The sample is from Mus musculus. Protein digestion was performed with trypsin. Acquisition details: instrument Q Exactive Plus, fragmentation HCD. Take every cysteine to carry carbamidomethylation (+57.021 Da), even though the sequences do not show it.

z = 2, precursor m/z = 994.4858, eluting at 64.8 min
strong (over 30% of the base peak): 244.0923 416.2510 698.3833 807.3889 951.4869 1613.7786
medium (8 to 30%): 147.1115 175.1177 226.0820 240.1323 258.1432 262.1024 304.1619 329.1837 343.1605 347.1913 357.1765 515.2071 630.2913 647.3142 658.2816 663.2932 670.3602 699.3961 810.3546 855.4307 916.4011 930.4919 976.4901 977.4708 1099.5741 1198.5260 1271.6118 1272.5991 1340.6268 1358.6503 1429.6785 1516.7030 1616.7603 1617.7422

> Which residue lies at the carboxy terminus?
Lysine, written K.

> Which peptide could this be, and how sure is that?
#1 SSSLPSASGDSSNLPNAPATK	0.99

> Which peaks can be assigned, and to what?
ion	m/z
y1	147.1115
internal APA	240.1323
b3-H2O	244.0923
b3	262.1024
internal PSAS	343.1605
b4-H2O	357.1765
y4	416.2510
internal PSASGD	515.2071
y7	698.3833
y17^2	807.3889
y18-NH3^2	855.4307
y11	1099.5741
y13	1271.6118
y14-H2O	1340.6268
y14	1358.6503
y15	1429.6785
y16	1516.7030
y17	1613.7786

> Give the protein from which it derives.
Sickle tail protein (Skt, A2AQ25), residues 1814 to 1834; the same sequence is also encoded elsewhere (other genes: 1).

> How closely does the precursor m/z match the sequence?
With a calculated m/z of 994.4820, the error comes to +3.8 ppm.

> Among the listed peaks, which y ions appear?
y1, y4, y7, y11, y13, y14, y15, y16 and y17.